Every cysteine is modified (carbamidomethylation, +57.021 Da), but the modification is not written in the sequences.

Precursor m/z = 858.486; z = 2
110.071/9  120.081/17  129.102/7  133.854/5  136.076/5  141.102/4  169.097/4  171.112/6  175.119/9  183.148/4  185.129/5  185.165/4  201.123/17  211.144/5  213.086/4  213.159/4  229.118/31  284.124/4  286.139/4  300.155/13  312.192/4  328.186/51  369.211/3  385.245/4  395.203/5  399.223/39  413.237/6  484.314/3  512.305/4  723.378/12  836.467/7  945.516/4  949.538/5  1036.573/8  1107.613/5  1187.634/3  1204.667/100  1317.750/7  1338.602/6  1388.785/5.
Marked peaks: 175.119: y1 +R | 395.203: y3 +GY | 723.378: y6 +SQI | 836.467: y7 +I | 949.538: y8 +L | 1036.573: y9 +S | 1107.613: y10 +A | 1204.667: y11 +P | 1317.750: y12 +L | 1388.785: y13 +A | 229.118: b2 +DL | 328.186: b3 +V | 399.223: b4 +A | 512.305: b5 +L | 1187.634: y11-NH3 | 201.123: a2 | 484.314: a5 | 141.102: int PA-CO | 169.097: int PA | 171.112: int VA | 183.148: int LP-CO | 185.129: int AL | 185.165: int LV-CO | 211.144: int LP | 213.159: int LV | 369.211: int LPAS | 385.245: int ASLI | 136.076: imm(Y)
Putative peptide: DLVALPASLISQIGYR, secure
PTMs: none
Explained intensity: 81%
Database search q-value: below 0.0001
Protein match: Nucleus accumbens-associated protein 2 (NACC2, Q96BF6)
Organism: Homo sapiens
Precursor neutral mass: 1714.957 Da

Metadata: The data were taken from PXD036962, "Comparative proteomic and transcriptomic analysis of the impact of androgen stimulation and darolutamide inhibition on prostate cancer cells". Sample: Homo sapiens. Experimental condition: strain: VCaP; material: prostate cancer cell line. For digestion, trypsin was used. For these measurements the instrument was Q Exactive Plus and fragmentation was done by HCD.